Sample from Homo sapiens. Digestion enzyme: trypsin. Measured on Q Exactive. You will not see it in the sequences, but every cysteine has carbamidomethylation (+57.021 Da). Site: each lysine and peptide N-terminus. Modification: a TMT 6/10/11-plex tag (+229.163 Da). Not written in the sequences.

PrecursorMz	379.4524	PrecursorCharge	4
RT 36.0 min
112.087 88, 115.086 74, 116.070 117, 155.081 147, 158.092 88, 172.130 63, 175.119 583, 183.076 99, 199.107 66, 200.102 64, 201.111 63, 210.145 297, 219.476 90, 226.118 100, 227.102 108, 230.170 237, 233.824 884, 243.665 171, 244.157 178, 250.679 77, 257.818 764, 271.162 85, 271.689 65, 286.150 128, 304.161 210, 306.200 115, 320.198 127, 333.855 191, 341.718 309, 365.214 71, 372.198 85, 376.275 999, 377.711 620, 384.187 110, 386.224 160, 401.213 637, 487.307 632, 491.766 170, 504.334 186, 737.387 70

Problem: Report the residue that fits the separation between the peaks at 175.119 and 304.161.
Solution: The gap equals 129.042 and corresponds to glutamate (E), which has a residue mass of 129.043.

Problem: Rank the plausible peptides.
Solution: RRNDLDDPER
Confidence: 0.99
Close rivals: nothing close

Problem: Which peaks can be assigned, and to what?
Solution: {"y(1)": 175.119, "y(2)": 304.161, "y(3)": 401.213, "y(3)++": 201.111, "b(2)++": 271.689, "b(3)+++": 219.476, "b(4)++": 386.224, "b(4)+++": 257.818, "b(6)+++": 333.855, "b(7)+++": 372.198, "y(1)-NH3": 158.092, "y(2)-H2O": 286.150, "y(3)-NH3": 384.187, "b(3)-NH3++": 320.198, "b(4)-NH3++": 377.711, "b(6)-NH3++": 491.766, "int PE-CO": 199.107, "int PE": 227.102, "R-NH3 immonium": 112.087, "cleaved tag": 230.170}

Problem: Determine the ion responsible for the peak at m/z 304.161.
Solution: For m/z 304.161, the assignment is y(2): the last 2 residues (ER), charge 1+.

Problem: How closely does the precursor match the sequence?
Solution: The error is +0.3 ppm, given a calculated m/z of 379.4523.